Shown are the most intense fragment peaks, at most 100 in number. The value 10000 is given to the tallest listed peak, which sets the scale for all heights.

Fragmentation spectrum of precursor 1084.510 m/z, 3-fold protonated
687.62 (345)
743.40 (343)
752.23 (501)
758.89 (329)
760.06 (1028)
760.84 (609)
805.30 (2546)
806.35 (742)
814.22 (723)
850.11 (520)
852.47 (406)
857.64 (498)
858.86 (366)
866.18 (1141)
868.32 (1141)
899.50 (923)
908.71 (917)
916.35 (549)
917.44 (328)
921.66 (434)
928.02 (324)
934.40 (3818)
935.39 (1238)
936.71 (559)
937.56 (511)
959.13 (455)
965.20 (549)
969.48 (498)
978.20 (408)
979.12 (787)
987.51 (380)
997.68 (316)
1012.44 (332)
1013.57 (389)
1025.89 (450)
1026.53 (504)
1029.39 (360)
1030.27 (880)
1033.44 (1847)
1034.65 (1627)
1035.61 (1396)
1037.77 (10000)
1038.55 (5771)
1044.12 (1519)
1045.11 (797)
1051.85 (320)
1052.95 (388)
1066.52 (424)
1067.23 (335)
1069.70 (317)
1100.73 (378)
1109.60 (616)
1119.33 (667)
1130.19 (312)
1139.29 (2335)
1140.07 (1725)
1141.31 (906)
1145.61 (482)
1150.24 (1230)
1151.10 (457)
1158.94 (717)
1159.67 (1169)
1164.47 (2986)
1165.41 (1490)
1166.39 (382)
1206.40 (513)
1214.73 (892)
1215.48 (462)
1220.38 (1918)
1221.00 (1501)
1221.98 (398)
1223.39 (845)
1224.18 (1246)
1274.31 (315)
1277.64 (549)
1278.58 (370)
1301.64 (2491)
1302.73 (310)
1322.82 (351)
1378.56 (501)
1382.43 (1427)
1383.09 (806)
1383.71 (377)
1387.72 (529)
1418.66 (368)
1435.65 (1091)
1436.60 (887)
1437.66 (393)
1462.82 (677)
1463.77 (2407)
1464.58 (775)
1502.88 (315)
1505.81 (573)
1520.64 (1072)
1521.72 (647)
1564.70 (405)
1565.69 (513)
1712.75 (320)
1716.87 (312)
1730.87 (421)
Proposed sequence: LQDYGFHSPTTSWPVVGTLMVEPTESEDK selected as M+1
Estimated probability: 90%
Chemical formula: C145H216N34O49S
Monoisotopic mass: 3249.5176 Da
Order not fixed by the main ion series: L1-T10, T11-W13, P14-V15, P23-K29
Annotated peaks: y8 = 934.40, y10 = 1164.47, y7 = 805.30, y9 = 1033.44, b19++ or y19-H2O++ = 1044.12, y10 isotope = 1165.41, y8 isotope = 935.39, b21-H2O++ = 1150.24, y16++ = 866.18, y13 = 1435.65, b13 = 1520.64, b16-H2O++ = 899.50, b16++ = 908.71, b22-H2O++ = 1214.73, y13 isotope = 1436.60, b22++ = 1223.39, y7 isotope = 806.35, b13 isotope = 1521.72, b20++ = 1109.60, y8-H2O = 916.35, y11 = 1277.64, y12 = 1378.56, y16 = 1730.87, y19++ = 1052.95, b18++ = 987.51, y11 isotope = 1278.58, b15 = 1716.87

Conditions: The sample derives from Magallana gigas. Recorded for this sample: material: gill mitochondria; extract: phosphoprotein-enriched mitochondrial proteins. The digest was prepared with trypsin. Low-resolution MS/MS; allow 0.5 m/z on fragment masses.